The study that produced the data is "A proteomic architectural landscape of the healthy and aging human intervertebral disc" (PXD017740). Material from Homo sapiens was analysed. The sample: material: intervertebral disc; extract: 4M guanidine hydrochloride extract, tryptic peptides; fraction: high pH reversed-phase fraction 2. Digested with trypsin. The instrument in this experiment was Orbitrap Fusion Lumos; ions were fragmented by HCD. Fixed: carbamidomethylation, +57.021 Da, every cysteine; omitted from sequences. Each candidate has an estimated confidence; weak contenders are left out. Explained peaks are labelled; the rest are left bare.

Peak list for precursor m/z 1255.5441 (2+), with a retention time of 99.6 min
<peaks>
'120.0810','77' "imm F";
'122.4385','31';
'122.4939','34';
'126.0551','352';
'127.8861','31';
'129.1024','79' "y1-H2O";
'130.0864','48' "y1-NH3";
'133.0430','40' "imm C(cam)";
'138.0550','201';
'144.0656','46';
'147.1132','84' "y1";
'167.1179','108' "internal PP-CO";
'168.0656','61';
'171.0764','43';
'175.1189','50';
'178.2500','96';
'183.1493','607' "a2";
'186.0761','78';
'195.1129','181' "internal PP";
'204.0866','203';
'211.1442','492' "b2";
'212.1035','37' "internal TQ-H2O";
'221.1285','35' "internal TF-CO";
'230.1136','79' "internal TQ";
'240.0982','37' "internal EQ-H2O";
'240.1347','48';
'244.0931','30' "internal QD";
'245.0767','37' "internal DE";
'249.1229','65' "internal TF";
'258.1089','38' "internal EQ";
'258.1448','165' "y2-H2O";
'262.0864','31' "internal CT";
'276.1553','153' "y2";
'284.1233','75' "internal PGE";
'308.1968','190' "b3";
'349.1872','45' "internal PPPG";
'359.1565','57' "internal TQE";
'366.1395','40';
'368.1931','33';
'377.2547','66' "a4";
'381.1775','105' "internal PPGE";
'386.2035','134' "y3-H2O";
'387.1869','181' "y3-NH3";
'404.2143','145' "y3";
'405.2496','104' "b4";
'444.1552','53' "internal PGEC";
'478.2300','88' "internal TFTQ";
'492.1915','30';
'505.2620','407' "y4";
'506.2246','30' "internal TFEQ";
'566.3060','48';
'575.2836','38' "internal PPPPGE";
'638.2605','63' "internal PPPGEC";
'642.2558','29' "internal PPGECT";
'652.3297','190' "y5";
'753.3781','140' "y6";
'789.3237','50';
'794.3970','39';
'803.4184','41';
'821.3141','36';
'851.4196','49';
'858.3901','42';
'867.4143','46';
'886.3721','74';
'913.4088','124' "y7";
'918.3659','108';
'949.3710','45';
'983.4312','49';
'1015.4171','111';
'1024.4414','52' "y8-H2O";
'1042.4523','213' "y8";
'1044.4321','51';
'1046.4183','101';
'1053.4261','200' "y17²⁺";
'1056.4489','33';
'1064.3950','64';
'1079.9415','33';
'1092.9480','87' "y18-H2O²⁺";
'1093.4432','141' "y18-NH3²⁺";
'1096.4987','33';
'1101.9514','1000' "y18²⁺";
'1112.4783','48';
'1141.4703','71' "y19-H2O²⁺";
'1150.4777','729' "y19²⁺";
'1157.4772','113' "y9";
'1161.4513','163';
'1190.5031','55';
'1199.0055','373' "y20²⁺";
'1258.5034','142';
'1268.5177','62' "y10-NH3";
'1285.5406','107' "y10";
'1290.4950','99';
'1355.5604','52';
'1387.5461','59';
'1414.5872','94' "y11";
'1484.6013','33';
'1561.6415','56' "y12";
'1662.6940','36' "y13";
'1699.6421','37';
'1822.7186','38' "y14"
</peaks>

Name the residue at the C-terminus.
K, lysine.

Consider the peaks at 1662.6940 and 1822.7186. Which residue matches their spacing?
Between the peaks lies a gap of 160.0246, matching cysteine (C) with carbamidomethylation, for which the residue mass is 160.0306.

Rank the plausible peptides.
LPPPPGECTFEQDECTFTQEK (99%)

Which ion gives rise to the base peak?
Peak at m/z 1101.9514, assigned y18²⁺: the last 18 residues (PPGECTFEQDECTFTQEK), charge 2+.

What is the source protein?
MAM domain-containing protein 2 (MAMDC2, Q7Z304), residues 502 to 522.

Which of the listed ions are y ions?
y1, y2, y3, y4, y5, y6, y7, y8, y9, y10, y11, y12, y13, y14, y17, y18, y19 and y20.